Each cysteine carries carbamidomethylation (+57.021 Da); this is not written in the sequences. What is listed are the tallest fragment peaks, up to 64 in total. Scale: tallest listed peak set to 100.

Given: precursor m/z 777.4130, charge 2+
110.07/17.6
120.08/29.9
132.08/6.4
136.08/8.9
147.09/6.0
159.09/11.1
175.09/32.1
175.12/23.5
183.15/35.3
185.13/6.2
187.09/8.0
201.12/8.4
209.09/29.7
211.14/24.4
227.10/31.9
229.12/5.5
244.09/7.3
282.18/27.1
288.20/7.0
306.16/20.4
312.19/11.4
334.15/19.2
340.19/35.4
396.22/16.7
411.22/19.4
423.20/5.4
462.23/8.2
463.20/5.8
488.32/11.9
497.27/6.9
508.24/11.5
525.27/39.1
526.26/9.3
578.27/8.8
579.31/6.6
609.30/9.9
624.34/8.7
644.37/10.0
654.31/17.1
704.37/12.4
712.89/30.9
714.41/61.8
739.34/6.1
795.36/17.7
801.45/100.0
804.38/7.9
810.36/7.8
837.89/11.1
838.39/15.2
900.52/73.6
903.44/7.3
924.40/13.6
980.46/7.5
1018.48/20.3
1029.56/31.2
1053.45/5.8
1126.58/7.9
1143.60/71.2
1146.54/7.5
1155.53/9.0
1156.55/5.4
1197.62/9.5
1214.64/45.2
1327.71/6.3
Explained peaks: y_1+ at 175.12 | y_2+ at 288.20 | y_4+ at 488.32 | y_6+ at 714.41 | y_7+ at 801.45 | y_8+ at 900.52 | y_9+ at 1029.56 | y_10+ at 1143.60 | y_11+ at 1214.64 | y_12+ at 1327.71 | y_13++ at 712.89 | b_2+ at 227.10 | b_3+ at 340.19 | b_4+ at 411.22 | b_5+ at 525.27 | b_6+ at 654.31 | y_10-NH3+ at 1126.58 | y_11-NH3+ at 1197.62 | y_13-NH3++ at 704.37 | b_2-H2O+ at 209.09 | b_5-NH3+ at 508.24 | a_3+ at 312.19 | a_5+ at 497.27 | internal-PL-CO at 183.15 | internal-LA at 185.13 | internal-TV at 201.12 | internal-PL at 211.14 | internal-EV at 229.12 | internal-NE at 244.09 | internal-PLA at 282.18 | internal-PLAN at 396.22 | internal-PLANEV at 624.34
ID: (+42.01)-SPLANEVSPETVLR
Confidence: 99%
Mods: acetylation on the N-terminus
Chemical formula: C67H112N18O24
Calculated mass: 1552.8097 Da
Share of listed intensity explained: 70%
Bond coverage: 11 of 13
Source protein: Interferon-inducible GTPase 5 (IRGC, Q6NXR0)
Protein positions: 332-345
Protein's organism: Homo sapiens
Measured neutral mass: 1552.811 Da
Order not fixed by the main ion series: P9-E10, T11-V12

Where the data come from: Source species: Homo sapiens. Digested with trypsin. Which fragmentation method? HCD.